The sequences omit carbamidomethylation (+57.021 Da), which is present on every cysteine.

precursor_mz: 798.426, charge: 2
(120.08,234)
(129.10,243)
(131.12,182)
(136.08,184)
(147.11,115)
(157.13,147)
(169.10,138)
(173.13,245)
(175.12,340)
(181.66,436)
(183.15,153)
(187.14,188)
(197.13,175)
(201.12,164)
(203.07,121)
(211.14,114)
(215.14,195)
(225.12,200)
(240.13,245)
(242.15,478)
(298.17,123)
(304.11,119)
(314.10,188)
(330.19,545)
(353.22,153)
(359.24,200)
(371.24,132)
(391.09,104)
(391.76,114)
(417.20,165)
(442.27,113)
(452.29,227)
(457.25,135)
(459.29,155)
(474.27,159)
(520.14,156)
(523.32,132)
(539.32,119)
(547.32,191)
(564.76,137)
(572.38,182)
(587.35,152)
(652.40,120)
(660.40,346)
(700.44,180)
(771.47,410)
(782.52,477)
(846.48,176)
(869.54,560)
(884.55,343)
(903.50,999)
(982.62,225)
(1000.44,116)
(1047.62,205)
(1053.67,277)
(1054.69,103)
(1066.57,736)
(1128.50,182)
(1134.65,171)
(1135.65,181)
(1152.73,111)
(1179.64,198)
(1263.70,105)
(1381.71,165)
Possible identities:
#1 LTSDLYGWLTTVAR: 99%
Modified residues: none; Chemical formula: C73H114N18O22; Calculated monoisotopic mass: 1594.8355 Da; Matched intensity: 29%; Bonds covered: 8 of 13; Stretches of unproven order: L1-T2, S3-D4, T10-A13
Peak assignments: Y immonium 136.08, y1 175.12, a2 187.14, b2-18 197.13, b2 215.14, int(TSD) 304.11, b4 417.20, y5 547.32, y6 660.40, y7 846.48, y8 903.50, y9 1066.57, y10 1179.64, y12 1381.71
Another precursor seems to contribute: LQCDDEKPAAIVAISPLLQLAK/3 at m/z 798.44, with y1 147.11, b2 242.15, y4 459.29, y5 572.38, y7 782.52, y8 869.54, y9 982.62, y10 1053.67, b10 1128.50, y11 1152.73

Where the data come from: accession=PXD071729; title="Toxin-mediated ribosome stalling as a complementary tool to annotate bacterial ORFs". The sample was obtained from Mycobacterium tuberculosis H37Rv. The digest was prepared with trypsin. The peptides were measured on Orbitrap Eclipse.